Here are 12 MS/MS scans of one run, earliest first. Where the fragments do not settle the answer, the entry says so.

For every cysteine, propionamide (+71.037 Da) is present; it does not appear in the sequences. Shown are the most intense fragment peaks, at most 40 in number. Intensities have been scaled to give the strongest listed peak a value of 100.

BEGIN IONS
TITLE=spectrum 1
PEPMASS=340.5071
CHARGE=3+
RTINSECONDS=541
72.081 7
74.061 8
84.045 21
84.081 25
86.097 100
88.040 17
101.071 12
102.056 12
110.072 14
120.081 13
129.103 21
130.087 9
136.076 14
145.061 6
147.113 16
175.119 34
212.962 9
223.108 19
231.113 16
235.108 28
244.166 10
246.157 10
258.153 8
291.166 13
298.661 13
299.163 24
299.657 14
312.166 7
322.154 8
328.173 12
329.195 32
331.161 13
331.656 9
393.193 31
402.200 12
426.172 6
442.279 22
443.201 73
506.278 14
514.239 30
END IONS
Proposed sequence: RGNDAIM(ox)AR (almost certain)
Peak assignments:
| m/z | ion |
|---|---|
| 175.12 | y1 |
| 246.16 | y2 |
| 393.19 | y3 |
| 506.28 | y4 |
| 328.17 | b3 |
| 443.20 | b4 |
| 514.24 | b5 |
| 329.20 | y3-64 |
| 442.28 | y4-64 |
| 426.17 | b4-17 |
| 86.10 | imm L/I |
| 88.04 | imm D |

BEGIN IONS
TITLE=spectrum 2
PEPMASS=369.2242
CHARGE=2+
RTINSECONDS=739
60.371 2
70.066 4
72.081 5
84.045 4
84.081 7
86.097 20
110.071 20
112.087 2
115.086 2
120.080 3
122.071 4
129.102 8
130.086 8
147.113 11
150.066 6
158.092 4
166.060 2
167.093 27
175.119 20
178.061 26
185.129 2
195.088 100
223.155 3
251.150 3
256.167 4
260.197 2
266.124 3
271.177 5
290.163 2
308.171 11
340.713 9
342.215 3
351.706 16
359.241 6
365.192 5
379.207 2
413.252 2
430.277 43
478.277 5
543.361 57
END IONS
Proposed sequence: GHIAALR (almost certain)
Peak assignments:
| m/z | ion |
|---|---|
| 175.12 | y1 |
| 359.24 | y3 |
| 430.28 | y4 |
| 543.36 | y5 |
| 340.71 | y6(2+) |
| 195.09 | b2 |
| 308.17 | b3 |
| 379.21 | b4 |
| 158.09 | y1-17 |
| 271.18 | y2-17 |
| 342.22 | y3-17 |
| 413.25 | y4-17 |
| 290.16 | b3-18 |
| 167.09 | a2 |
| 185.13 | internal IA |
| 223.16 | internal HI-28 |
| 251.15 | internal HI |
| 256.17 | internal IAA |
| 86.10 | imm L/I |
| 110.07 | imm H |
| 112.09 | imm R-17 |

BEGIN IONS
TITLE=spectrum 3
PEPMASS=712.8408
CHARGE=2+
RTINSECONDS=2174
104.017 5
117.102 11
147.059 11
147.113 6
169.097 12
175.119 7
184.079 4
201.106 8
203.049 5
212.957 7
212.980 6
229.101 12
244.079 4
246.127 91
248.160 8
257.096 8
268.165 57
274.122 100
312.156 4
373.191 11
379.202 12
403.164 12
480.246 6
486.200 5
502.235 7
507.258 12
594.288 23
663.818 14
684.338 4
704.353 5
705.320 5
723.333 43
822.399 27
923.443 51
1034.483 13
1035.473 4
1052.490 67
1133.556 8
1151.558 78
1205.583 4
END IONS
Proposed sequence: VCVETVESGAMTK (almost certain)
Peak assignments:
| m/z | ion |
|---|---|
| 147.11 | y1 |
| 248.16 | y2 |
| 379.20 | y3 |
| 507.26 | y5 |
| 594.29 | y6 |
| 723.33 | y7 |
| 822.40 | y8 |
| 923.44 | y9 |
| 1052.49 | y10 |
| 1151.56 | y11 |
| 274.12 | b2 |
| 373.19 | b3 |
| 502.24 | b4 |
| 705.32 | y7-18 |
| 1034.48 | y10-18 |
| 1035.47 | y10-17 |
| 1133.56 | y11-18 |
| 684.34 | b6-18 |
| 246.13 | a2 |
| 403.16 | internal CVE |

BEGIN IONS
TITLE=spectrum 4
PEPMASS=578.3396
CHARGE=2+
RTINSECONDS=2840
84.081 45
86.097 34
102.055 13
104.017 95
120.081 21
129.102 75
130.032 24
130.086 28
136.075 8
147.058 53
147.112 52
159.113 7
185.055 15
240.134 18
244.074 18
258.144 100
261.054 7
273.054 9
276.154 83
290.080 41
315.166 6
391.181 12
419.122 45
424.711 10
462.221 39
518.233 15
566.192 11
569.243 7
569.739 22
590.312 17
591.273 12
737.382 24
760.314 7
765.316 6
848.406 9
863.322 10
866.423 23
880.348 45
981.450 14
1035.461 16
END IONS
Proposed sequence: LNQLQLEGLK (about even)
Peak assignments:
| m/z | ion |
|---|---|
| 147.11 | y1 |
| 129.10 | y1-18 |
| 130.09 | y1-17 |
| 84.08 | imm K-17 |
| 86.10 | imm L/I |
| 102.06 | imm E |

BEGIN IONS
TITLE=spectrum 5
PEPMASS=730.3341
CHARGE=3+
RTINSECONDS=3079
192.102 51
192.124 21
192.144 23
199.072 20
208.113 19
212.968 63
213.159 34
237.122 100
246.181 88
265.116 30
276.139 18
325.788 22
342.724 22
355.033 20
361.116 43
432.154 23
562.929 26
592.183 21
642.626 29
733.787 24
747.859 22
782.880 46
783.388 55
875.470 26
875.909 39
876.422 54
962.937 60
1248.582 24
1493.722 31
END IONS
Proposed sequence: YTCGEAPDYDKSQWLDVK (highly likely)
Peak assignments:
| m/z | ion |
|---|---|
| 246.18 | y2 |
| 875.47 | y7 |
| 1493.72 | y12 |
| 782.88 | y13(2+) |
| 875.91 | y15(2+) |
| 962.94 | y16(2+) |
| 265.12 | b2 |
| 237.12 | a2 |
| 361.12 | internal CGE |
| 432.15 | internal CGEA |
| 783.39 | y13(2+) 13C |

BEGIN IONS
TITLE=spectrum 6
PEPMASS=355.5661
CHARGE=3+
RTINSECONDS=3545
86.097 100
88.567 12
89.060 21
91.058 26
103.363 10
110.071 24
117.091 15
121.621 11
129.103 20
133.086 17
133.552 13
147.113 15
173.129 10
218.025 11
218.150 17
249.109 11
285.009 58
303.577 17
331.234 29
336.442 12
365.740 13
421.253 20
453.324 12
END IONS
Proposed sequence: HLLGLSLIAK (highly likely)
Peak assignments:
| m/z | ion |
|---|---|
| 147.11 | y1 |
| 218.15 | y2 |
| 331.23 | y3 |
| 421.25 | b4 |
| 129.10 | y1-18 |
| 86.10 | imm L/I |
| 110.07 | imm H |

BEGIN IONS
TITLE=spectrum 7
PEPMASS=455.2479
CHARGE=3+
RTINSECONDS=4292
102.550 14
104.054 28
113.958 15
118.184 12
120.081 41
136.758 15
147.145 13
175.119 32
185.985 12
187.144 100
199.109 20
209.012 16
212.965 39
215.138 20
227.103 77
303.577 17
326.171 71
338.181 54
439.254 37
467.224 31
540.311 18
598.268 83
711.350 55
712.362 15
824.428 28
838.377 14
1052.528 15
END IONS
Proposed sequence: TLPEVLIMEYR (almost certain)
Peak assignments:
| m/z | ion |
|---|---|
| 175.12 | y1 |
| 338.18 | y2 |
| 467.22 | y3 |
| 598.27 | y4 |
| 711.35 | y5 |
| 824.43 | y6 |
| 1052.53 | y8 |
| 215.14 | b2 |
| 540.31 | b5 |
| 187.14 | a2 |
| 199.11 | internal PE-28 |
| 227.10 | internal PE |
| 326.17 | internal PEV |
| 439.25 | internal LPEV |
| 104.05 | imm M |

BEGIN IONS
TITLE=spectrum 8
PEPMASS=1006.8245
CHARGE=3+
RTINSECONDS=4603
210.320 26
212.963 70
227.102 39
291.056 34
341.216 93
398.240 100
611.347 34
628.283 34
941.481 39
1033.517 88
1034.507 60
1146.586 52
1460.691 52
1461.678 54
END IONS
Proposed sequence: EGQDVVLKPDSEYPEWLFQM(ox)NVGPPK (highly likely)
Peak assignments:
| m/z | ion |
|---|---|
| 341.22 | y3 |
| 398.24 | y4 |
| 611.35 | y6 |
| 1033.52 | y9 |
| 1146.59 | y10 |
| 628.28 | b6 |
| 1460.69 | b13 |
| 227.10 | internal PE |

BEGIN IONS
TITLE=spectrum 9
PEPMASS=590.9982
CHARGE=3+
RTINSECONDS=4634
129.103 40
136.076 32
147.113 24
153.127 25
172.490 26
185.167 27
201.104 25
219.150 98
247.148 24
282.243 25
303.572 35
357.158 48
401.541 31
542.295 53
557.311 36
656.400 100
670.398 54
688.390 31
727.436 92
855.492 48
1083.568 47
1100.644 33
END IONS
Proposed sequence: FVGLGTLPMQAPELAVK (highly likely)
Peak assignments:
| m/z | ion |
|---|---|
| 147.11 | y1 |
| 656.40 | y6 |
| 727.44 | y7 |
| 855.49 | y8 |
| 1083.57 | y10 |
| 542.30 | y10(2+) |
| 247.15 | b2 |
| 688.39 | b7 |
| 129.10 | y1-18 |
| 557.31 | b6-18 |
| 670.40 | b7-18 |
| 219.15 | a2 |
| 357.16 | internal PMQ |

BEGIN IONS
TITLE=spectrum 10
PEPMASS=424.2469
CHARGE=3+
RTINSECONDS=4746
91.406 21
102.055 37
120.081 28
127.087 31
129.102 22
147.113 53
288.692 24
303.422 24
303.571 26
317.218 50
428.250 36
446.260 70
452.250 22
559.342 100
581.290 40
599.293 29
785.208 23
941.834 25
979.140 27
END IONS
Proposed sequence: GPTLTEILEGLK (highly likely)
Peak assignments:
| m/z | ion |
|---|---|
| 147.11 | y1 |
| 317.22 | y3 |
| 446.26 | y4 |
| 559.34 | y5 |
| 599.29 | b6 |
| 129.10 | y1-18 |
| 428.25 | y4-18 |
| 452.25 | b5-18 |
| 581.29 | b6-18 |
| 127.09 | a2 |
| 102.06 | imm E |

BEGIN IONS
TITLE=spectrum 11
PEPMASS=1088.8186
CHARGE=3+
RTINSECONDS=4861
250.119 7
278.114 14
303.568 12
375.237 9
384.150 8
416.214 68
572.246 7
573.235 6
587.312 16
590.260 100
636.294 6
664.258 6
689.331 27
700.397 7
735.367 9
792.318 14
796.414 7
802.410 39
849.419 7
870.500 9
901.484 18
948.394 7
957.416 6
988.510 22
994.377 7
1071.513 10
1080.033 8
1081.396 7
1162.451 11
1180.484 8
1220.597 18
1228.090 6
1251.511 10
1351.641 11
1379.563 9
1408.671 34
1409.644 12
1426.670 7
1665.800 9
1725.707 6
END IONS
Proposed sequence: NYDGDVQSDSVAQGYGSLGMMTSVLVCPDGK (almost certain)
Peak assignments:
| m/z | ion |
|---|---|
| 416.21 | y4 |
| 590.26 | y5 |
| 689.33 | y6 |
| 802.41 | y7 |
| 901.48 | y8 |
| 988.51 | y9 |
| 1220.60 | y11 |
| 1351.64 | y12 |
| 1408.67 | y13 |
| 1665.80 | y16 |
| 278.11 | b2 |
| 664.26 | b6 |
| 792.32 | b7 |
| 994.38 | b9 |
| 1081.40 | b10 |
| 1180.48 | b11 |
| 1251.51 | b12 |
| 1379.56 | b13 |
| 572.25 | y5-18 |
| 573.24 | y5-17 |
| 1162.45 | b11-18 |
| 1725.71 | b17-18 |
| 250.12 | a2 |

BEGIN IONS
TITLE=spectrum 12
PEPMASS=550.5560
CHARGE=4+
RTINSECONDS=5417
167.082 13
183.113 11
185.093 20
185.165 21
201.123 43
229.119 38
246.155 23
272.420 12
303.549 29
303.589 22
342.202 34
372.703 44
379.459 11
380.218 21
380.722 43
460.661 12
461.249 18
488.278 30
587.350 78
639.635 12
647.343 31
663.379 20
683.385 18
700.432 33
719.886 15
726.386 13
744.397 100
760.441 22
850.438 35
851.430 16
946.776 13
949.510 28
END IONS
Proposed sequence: DLLLDLIADGLFGVPSVNTAR (highly likely)
Peak assignments:
| m/z | ion |
|---|---|
| 246.16 | y2 |
| 461.25 | y4 |
| 647.34 | y6 |
| 744.40 | y7 |
| 372.70 | y7(2+) |
| 229.12 | b2 |
| 342.20 | b3 |
| 683.39 | b6 |
| 726.39 | y7-18 |
| 201.12 | a2 |
| 167.08 | internal PS-18 |
| 185.09 | internal PS |
Further peaks fit a co-eluting peptide: LLHDSGLNVIVLEAR (3+, m/z 550.32): y4 488.28, y5 587.35, y6 700.43, b8 850.44, b9 949.51

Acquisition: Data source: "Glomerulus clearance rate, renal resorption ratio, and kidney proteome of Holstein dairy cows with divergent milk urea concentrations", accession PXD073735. The sample derives from Bos taurus. Recorded for this sample: strain: German Holstein; material: kidney cortex and medulla; medium: total mixed ration, 15% crude protein. Digestion enzyme: trypsin. Data acquired on Q Exactive HF.